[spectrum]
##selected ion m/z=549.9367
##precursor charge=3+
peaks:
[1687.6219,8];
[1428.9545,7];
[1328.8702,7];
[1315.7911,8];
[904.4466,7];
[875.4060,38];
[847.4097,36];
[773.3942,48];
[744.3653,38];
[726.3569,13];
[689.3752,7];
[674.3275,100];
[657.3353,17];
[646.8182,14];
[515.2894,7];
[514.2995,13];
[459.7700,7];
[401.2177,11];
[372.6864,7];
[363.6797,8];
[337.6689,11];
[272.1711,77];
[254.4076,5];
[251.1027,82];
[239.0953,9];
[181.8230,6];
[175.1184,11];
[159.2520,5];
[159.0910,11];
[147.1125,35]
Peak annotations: 674.3275 -> y5; 272.1711 -> y2; 773.3942 -> y6; 875.4060 -> b8; 744.3653 -> b7; 847.4097 -> a8; 657.3353 -> b6; 726.3569 -> b7-H2O; 514.2995 -> y4; 401.2177 -> y3; 337.6689 -> y5²⁺; 175.1184 -> y1; 363.6797 -> b7-H2O²⁺; 904.4466 -> y7; 372.6864 -> b7²⁺
Interpretation: GRTVQDSMVC[+57.0215]LEPR (prob. 99%)
Modified residues: carbamidomethylation on C10
Chemical formula: C66H114N22O23S2
Precursor error: +0.9 ppm
Intensity explained: 67%
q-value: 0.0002
Source protein: Kynureninase (kynu-1, Q18026)
Position in protein: 193-206
Neutral mass: 1646.788 Da
Stretches of unproven order: G1-D6

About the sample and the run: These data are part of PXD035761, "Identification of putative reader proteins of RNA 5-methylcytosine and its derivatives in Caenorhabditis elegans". The sample is from Caenorhabditis elegans. The sample: material: whole worm lysate, RNA bait pulldown; time: gravid adult; medium: NGM plates with E. coli HB101. Protease for the digest: trypsin. Spectra from Q Exactive. Charge deconvolution was applied to those fragments whose charge was readable.